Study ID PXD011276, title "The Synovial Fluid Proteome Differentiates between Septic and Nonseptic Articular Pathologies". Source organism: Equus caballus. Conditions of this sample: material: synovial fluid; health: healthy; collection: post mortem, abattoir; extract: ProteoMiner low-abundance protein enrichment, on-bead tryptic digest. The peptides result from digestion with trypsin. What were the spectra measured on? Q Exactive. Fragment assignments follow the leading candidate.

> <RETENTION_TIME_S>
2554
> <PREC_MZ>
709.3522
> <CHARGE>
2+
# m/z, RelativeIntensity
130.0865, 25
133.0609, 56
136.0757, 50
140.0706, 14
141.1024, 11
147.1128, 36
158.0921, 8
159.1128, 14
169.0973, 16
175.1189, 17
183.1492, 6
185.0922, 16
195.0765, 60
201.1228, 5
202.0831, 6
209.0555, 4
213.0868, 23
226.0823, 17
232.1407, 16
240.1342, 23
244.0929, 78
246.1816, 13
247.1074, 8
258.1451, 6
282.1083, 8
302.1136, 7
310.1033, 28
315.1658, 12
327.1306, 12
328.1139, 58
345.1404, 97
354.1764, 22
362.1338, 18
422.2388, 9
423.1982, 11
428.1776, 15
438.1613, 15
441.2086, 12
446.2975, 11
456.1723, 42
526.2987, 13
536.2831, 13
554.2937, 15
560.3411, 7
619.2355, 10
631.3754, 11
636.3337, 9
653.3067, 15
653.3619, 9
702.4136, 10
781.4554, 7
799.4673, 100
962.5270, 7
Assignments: 147.1128 (y1+ +K), 246.1816 (y2+ +V), 446.2975 (y4+ +SL), 560.3411 (y5+ +N), 631.3754 (y6+ +A), 702.4136 (y7+ +A), 799.4673 (y8+ +P), 962.5270 (y9+ +Y), 213.0868 (b2+ +(pyro)-QT), 328.1139 (b3+ +D), 456.1723 (b4+ +Q), 619.2355 (b5+ +Y), 130.0865 (y1-NH3+), 781.4554 (y8-H2O+), 195.0765 (b2-H2O+), 310.1033 (b3-H2O+), 438.1613 (b4-H2O+), 185.0922 (a2+), 428.1776 (a4+), 141.1024 (PA-CO internal), 169.0973 (PA internal), 201.1228 (SL internal), 202.0831 (NS internal), 240.1342 (PAA internal), 244.0929 (DQ internal), 315.1658 (NSL internal), 327.1306 (TDQ-H2O internal), 345.1404 (TDQ internal), 354.1764 (PAAN internal), 441.2086 (PAANS internal), 554.2937 (PAANSL internal), 136.0757 (imm Y)
Ranked matches:
#1 (pyro)-QTDQYPAANSLVK (99%)
Formula: C62H96N16O22
Theoretical neutral mass: 1416.6885 Da
Explained intensity: 75%
Bonds covered: 10 of 12
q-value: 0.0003
Precursor neutral mass: 1416.690 Da
Residues the ladder does not order: Q1-T2, S10-L11